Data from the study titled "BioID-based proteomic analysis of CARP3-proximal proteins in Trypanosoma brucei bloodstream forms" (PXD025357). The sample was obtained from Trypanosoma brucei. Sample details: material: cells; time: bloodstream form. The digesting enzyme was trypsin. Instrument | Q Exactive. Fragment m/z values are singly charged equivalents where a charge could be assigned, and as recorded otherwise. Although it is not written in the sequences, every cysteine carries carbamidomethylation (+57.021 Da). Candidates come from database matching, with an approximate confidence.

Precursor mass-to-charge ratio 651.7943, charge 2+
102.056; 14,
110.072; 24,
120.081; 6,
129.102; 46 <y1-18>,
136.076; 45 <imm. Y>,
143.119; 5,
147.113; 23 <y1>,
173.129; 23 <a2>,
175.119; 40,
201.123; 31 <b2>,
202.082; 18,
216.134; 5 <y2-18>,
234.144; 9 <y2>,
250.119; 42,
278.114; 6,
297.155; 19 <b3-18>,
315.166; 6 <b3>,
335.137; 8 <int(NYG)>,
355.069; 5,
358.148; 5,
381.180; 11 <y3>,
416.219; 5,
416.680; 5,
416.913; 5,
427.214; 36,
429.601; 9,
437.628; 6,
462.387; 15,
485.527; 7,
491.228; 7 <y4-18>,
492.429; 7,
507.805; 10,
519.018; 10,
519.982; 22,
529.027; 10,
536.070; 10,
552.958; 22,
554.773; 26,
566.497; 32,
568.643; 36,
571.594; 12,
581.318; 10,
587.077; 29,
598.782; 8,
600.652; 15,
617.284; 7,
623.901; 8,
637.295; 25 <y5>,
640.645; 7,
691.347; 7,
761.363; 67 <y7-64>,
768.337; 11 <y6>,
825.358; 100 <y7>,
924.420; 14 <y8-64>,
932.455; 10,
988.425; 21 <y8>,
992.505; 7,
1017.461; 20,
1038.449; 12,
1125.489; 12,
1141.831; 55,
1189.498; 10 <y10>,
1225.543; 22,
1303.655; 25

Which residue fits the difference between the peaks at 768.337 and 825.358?
The two peaks differ by 57.021; this matches glycine (G), residue mass 57.021.

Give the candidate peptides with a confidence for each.
* ISNYGMQQM(+15.99)SK | 99%

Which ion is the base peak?
Assignment for m/z 825.358: y7, i.e. the last 7 residues (GMQQMSK), charge 1+.